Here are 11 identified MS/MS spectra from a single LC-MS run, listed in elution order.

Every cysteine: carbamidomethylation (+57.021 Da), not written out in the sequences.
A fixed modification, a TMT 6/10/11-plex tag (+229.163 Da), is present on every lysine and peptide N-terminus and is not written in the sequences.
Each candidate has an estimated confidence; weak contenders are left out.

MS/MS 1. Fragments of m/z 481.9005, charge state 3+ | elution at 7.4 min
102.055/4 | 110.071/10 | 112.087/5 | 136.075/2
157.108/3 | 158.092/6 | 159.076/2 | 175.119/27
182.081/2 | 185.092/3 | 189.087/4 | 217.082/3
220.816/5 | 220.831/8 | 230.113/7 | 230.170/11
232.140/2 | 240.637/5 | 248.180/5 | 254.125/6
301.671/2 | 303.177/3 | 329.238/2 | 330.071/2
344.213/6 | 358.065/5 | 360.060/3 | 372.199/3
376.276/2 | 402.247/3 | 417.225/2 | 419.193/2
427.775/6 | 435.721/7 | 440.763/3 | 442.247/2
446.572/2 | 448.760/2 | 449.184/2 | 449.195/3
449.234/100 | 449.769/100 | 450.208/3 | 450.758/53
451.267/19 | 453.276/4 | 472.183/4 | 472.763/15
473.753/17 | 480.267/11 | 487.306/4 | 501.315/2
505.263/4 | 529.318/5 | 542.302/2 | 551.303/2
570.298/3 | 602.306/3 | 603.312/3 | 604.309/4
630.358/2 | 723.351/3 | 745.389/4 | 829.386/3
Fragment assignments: y1 +R (175.119), y4 +PAH (480.267), y4(2+) (240.637), y5 +A (551.303), y7 +GD (723.351), b3 +M[+15.9949]GA (505.263), y1-H2O (157.108), y1-NH3 (158.092), b7-CH4SO (829.386), imm. E (102.055), imm. H (110.071), imm. R-NH3 (112.087), cleaved tag (230.170)
Match: M[+15.9949]GASEGDAPAHR
Match confidence: 0.90

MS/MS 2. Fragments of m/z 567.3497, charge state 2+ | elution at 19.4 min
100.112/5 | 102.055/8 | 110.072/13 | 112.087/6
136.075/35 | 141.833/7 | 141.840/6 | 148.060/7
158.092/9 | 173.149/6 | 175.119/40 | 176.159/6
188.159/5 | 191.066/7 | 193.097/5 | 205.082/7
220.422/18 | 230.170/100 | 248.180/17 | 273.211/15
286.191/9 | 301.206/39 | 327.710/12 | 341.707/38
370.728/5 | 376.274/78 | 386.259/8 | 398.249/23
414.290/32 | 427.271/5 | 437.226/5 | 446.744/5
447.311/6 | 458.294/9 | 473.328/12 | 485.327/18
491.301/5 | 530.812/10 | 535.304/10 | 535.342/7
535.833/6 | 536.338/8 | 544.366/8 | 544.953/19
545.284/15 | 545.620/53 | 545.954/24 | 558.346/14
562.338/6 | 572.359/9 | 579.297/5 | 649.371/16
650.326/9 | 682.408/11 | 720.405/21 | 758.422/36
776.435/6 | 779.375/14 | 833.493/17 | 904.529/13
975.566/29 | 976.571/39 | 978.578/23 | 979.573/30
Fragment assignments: y1 +K (376.274), y2 +D (491.301), y3 +A (562.338), y4 +S (649.371), y5 +A (720.405), y6 +L (833.493), b1 +A (301.206), b2 +L (414.290), b3 +A (485.327), b4 +S (572.359), b6 +AD (758.422), a1 (273.211), a4 (544.366), prec-H2O(2+) (558.346), cleaved tag (230.170)
Match: ALASADK
Match confidence: 0.99

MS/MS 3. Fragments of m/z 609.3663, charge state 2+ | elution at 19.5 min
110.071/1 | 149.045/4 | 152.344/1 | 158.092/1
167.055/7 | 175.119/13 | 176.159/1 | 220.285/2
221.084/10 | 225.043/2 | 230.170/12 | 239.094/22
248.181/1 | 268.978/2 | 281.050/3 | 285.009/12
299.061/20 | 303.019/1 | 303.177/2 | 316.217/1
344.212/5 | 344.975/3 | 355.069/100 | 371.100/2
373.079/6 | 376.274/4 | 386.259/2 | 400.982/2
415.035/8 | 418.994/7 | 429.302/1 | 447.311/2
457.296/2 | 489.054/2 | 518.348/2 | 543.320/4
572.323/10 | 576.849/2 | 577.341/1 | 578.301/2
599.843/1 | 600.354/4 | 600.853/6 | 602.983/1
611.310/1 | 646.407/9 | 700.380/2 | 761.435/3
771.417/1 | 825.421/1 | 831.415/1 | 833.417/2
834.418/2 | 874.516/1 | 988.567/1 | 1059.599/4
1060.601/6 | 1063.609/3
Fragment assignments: y1 +K (376.274), y2 +A (447.311), y3 +A (518.348), y5 +GA (646.407), y6 +D (761.435), y7 +L (874.516), b1 +N (344.212), b2 +L (457.296), b3 +D (572.323), b5 +GA (700.380), b6 +A (771.417), b7-NH3 (825.421), a1 (316.217), a2 (429.302), prec-H2O(2+) (600.354), prec-NH3(2+) (600.853), cleaved tag (230.170)
Match: NLDGAAAK
Match confidence: 0.99

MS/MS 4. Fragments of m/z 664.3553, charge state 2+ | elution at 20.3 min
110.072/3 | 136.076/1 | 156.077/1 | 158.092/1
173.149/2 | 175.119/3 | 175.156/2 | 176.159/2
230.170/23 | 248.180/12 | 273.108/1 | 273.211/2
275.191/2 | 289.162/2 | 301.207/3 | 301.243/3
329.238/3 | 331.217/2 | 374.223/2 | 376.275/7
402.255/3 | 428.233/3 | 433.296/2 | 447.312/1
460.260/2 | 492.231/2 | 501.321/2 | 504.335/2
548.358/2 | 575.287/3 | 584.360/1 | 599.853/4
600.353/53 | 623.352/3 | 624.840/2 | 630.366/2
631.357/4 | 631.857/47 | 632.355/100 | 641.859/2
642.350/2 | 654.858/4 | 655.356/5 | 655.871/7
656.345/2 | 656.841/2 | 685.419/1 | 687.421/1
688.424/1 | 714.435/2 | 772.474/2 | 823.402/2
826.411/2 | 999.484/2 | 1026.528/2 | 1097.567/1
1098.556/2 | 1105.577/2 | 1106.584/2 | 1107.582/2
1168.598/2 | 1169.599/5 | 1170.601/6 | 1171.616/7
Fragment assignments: y1 +K (376.275), b2 +M[+15.9949]D (492.231), b5 +AIM[+15.9949] (823.402), y4-H2O(2+) (374.223), y5-CH4SO (772.474), b2-CH4SO (428.233), prec-CH4SO(2+) (632.355), prec-H2O(2+) (655.356), cleaved tag (230.170)
Match: M[+15.9949]DAIM[+15.9949]EK
Match confidence: 0.90

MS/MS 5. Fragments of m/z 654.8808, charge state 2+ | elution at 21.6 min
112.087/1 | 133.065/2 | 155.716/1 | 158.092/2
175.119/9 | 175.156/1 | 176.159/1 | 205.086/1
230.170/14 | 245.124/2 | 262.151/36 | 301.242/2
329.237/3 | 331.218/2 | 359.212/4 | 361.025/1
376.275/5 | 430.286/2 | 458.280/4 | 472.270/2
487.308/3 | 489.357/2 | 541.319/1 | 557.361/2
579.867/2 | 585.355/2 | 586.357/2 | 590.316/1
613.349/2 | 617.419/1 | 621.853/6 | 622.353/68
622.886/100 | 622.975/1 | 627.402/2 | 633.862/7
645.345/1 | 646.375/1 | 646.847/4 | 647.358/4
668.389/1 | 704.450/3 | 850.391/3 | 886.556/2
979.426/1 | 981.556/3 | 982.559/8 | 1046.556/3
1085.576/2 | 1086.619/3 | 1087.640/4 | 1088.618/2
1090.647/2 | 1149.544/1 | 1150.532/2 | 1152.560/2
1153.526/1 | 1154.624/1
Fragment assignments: y1 +K (376.275), y2 +L (489.357), y3 +Q (617.419), y4 +S (704.450), b1 +E (359.212), y6-CH4SO (886.556), b3-CH4SO (541.319), a1 (331.218), prec-CH4SO(2+) (622.886), prec-NH3(2+) (646.375), cleaved tag (230.170)
Match: EM[+15.9949]VSQLK
Match confidence: 0.90

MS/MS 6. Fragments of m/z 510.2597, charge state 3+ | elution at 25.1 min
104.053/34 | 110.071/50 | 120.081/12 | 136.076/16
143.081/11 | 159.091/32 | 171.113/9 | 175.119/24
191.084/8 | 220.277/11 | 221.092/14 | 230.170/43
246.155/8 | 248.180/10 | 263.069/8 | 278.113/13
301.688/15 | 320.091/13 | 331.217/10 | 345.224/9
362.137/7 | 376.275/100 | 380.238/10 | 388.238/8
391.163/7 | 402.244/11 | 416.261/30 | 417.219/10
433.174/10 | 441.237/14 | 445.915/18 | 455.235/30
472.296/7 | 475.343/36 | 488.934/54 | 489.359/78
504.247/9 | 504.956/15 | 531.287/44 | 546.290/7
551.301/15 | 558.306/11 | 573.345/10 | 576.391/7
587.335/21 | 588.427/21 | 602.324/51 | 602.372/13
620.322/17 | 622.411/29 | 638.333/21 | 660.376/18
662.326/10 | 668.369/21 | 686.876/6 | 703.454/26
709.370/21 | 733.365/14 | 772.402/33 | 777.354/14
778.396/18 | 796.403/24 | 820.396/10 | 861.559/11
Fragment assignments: y1 +R (175.119), y2 +A (246.155), y3 +V (345.224), y4 +A (416.261), y5 +D (531.287), y6 +A (602.324), y7 +M (733.365), y8 +S (820.396), b2 +AS (388.238), b3 +Y (551.301), b4 +S (638.333), b5 +A (709.370), b6 +S (796.403), b4-H2O (620.322), b6-H2O (778.396), imm. M (104.053), imm. Y (136.076), cleaved tag (230.170)
Match: ASYSASMADAVAR
Match confidence: 0.99

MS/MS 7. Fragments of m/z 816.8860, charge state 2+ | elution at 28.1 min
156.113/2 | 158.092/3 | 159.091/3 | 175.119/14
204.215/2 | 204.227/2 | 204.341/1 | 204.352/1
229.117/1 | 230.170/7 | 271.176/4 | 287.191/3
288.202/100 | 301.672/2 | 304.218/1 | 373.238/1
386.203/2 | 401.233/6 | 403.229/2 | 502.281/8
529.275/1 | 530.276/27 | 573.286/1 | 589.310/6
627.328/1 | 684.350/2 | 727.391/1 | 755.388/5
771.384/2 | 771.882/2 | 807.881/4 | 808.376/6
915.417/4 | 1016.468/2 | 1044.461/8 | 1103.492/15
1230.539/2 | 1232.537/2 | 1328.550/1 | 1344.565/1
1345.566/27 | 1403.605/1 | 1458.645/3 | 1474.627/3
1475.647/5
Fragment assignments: y1 +R (175.119), y2 +L (288.202), y3 +D (403.229), y4 +W (589.310), y9 (1103.492), y10 +E (1232.537), b1 +G (287.191), b2 +N (401.233), b3 +E (530.276), b4 +P (627.328), b5 +G (684.350), b6 +A (755.388), b7 +C (915.417), b8 +E (1044.461), b9 +W (1230.539), b10 +D (1345.566), b11 +L (1458.645), y1-NH3 (158.092), y2-NH3 (271.176), y3-NH3 (386.203), b10-NH3 (1328.550), a2 (373.238), a3 (502.281), a6 (727.391), a8 (1016.468), prec-H2O(2+) (807.881), prec-NH3(2+) (808.376), internal DL (229.117), imm. W (159.091), cleaved tag (230.170)
Match: GNEPGACEWDLR
Match confidence: 0.99

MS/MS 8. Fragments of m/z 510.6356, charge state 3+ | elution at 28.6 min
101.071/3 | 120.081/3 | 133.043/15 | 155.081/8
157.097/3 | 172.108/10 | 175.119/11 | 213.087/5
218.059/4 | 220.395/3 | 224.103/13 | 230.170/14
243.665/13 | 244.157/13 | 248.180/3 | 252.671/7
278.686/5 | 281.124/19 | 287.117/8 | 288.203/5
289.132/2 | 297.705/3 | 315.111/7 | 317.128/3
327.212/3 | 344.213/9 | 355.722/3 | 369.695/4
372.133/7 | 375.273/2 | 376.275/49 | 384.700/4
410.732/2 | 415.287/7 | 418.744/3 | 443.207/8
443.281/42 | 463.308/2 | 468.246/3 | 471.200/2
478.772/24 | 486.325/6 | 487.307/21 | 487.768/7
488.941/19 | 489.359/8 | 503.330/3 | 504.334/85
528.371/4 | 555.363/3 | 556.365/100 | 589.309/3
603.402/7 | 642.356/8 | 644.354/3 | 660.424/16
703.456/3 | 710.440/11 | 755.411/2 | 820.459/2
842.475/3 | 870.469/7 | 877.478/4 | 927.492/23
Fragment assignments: y1 +K (376.275), y2 +Q (504.334), y2(2+) (252.671), y3 +V (603.402), y4 +G (660.424), y5 +C (820.459), y5(2+) (410.732), y6 +G (877.478), y7(2+) +P (487.768), b1 +N (344.213), b2 +V (443.281), b3 +L (556.365), b5 +PG (710.440), b6 +C (870.469), b7 +G (927.492), y2-H2O (486.325), y2-NH3 (487.307), y2-NH3(2+) (244.157), a2 (415.287), a3 (528.371), a6 (842.475), internal PG (155.081), internal GV (157.097), internal GC (218.059), internal PGC (315.111), internal CGV (317.128), internal PGCG (372.133), internal PGCGV (471.200), imm. Q (101.071), imm. C(cam) (133.043), cleaved tag (230.170)
Match: NVLPGCGVQK
Match confidence: 0.99

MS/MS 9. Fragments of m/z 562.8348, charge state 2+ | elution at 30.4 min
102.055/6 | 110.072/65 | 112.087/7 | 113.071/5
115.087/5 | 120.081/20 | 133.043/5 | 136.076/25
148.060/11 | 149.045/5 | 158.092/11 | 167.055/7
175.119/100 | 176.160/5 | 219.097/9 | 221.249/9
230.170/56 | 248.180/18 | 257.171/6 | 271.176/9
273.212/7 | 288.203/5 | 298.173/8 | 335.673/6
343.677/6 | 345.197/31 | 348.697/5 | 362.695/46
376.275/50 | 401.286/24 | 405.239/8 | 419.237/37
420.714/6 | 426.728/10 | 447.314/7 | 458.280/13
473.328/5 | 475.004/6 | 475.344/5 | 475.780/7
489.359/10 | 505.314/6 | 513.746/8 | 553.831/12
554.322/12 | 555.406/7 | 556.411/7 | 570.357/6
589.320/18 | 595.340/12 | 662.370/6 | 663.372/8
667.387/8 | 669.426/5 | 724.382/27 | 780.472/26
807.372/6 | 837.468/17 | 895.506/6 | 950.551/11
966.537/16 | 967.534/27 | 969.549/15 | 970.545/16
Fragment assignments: y1 +R (175.119), y2 +L (288.203), y3 +L (401.286), y5 +HE (667.387), y6 +L (780.472), b1 +D (345.197), b2 +L (458.280), b3 +H (595.340), b4 +E (724.382), b4(2+) (362.695), b5 +L (837.468), b5(2+) (419.237), b6 +L (950.551), b6(2+) (475.780), y1-NH3 (158.092), y2-NH3 (271.176), prec-H2O(2+) (553.831), prec-NH3(2+) (554.322), imm. E (102.055), imm. H (110.072), imm. R-NH3 (112.087), cleaved tag (230.170)
Match: DLHELLR
Match confidence: 0.99

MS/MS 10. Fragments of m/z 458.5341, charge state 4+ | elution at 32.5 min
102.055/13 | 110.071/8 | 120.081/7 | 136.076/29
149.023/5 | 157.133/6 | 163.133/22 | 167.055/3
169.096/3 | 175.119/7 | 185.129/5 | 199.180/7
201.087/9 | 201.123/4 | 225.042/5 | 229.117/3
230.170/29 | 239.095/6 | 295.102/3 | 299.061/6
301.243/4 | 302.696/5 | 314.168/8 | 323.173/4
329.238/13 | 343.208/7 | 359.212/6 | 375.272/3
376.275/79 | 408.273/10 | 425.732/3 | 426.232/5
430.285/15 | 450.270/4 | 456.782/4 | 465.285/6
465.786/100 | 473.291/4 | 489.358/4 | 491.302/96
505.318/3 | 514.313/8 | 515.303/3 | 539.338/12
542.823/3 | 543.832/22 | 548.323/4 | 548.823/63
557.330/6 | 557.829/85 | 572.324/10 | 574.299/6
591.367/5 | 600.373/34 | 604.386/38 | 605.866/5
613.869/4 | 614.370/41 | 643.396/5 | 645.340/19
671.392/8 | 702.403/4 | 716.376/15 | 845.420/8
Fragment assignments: y1 +K (376.275), y2 +D (491.302), y3 +L (604.386), y3(2+) (302.696), b1 +V (329.238), b3(2+) +EK (408.273), b4(2+) +D (465.786), b5(2+) +P (514.313), b6(2+) +S (557.829), b7(2+) +L (614.370), y2-H2O (473.291), b4-H2O(2+) (456.782), b6-H2O(2+) (548.823), a1 (301.243), a2 (430.285), internal SL (201.123), internal LD (229.117), imm. E (102.055), cleaved tag (230.170)
Match: VEKDPSLLDK
Match confidence: 0.99

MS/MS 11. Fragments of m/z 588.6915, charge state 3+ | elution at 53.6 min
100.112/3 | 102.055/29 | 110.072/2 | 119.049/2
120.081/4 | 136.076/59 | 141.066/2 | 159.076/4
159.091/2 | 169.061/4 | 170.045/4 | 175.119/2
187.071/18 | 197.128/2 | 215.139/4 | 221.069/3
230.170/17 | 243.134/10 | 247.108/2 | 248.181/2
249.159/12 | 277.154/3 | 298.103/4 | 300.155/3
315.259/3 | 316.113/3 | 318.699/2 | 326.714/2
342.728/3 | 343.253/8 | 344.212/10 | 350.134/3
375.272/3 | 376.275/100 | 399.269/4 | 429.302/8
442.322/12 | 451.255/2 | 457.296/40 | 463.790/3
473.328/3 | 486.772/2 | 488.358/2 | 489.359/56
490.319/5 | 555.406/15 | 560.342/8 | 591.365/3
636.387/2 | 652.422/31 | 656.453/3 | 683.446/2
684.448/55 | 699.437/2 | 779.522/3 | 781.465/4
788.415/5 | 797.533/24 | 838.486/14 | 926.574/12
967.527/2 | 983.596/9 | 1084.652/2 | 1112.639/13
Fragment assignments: y1 +K (376.275), y2 +I (489.359), y3 +Y (652.422), y3(2+) (326.714), y4 +E (781.465), y5 +G (838.486), y6 +E (967.527), b1 +I (343.253), b2 +V (442.322), b3 +L (555.406), b4 +E (684.448), b5 +L (797.533), b6 +E (926.574), b7 +G (983.596), b8 +E (1112.639), b5-H2O (779.522), a1 (315.259), a4 (656.453), internal EG-CO (159.076), internal EG-H2O (169.061), internal EG (187.071), internal LE-CO (215.139), internal LE (243.134), internal YI-CO (249.159), internal YI (277.154), internal EGE-H2O (298.103), internal LEG (300.155), internal EGE (316.113), internal GEY (350.134), imm. E (102.055), imm. Y (136.076), cleaved tag (230.170)
Match: IVLELEGEYIK
Match confidence: 0.99

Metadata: The biological source of the sample is Oceanidesulfovibrio marinus. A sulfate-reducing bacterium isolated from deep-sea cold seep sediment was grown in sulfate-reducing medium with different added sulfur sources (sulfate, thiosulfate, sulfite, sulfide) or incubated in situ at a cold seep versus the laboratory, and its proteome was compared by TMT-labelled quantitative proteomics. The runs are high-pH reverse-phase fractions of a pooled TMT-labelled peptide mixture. Experimental condition: run type: fraction series; strain: CS1; material: cells. Digestion enzyme: trypsin. MS2 spectra: HCD, acquired on Q Exactive Plus.